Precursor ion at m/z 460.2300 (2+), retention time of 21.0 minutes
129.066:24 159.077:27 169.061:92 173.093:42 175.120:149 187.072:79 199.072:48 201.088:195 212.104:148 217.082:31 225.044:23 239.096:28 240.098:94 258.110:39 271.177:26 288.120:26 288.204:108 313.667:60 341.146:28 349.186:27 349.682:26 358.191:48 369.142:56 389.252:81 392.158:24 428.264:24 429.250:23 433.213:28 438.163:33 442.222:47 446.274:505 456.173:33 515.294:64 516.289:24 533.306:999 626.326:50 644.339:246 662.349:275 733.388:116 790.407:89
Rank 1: EGAESGTIR
How sure: very high
Lower-ranked matches: -
Modifications: none
Monoisotopic mass: 918.4407 Da
Precursor error: +5.2 ppm
Intensity explained: 87%
Backbone bonds with an ion: 8 of 8
Species: Homo sapiens
Order taken from the database: none
Labelled peaks: internal GA at 129.066 | a2 at 159.077 | b2-18 at 169.061 | internal AE-28 at 173.093 | y1 at 175.120 | b2 at 187.072 | internal ES-18 at 199.072 | internal AE at 201.088 | internal ES at 217.082 | b3-18 at 240.098 | b3 at 258.110 | y2-17 at 271.177 | internal AES at 288.120 | y2 at 288.204 | y7-18^2 at 358.191 | b4-18 at 369.142 | y3 at 389.252 | y4-18 at 428.264 | y4-17 at 429.250 | y4 at 446.274 | b5-18 at 456.173 | y5-18 at 515.294 | y5 at 533.306 | y6-18 at 644.339 | y6 at 662.349 | y7 at 733.388 | y8 at 790.407

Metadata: The sample material stems from Homo sapiens. The peptide ions were fragmented by HCD.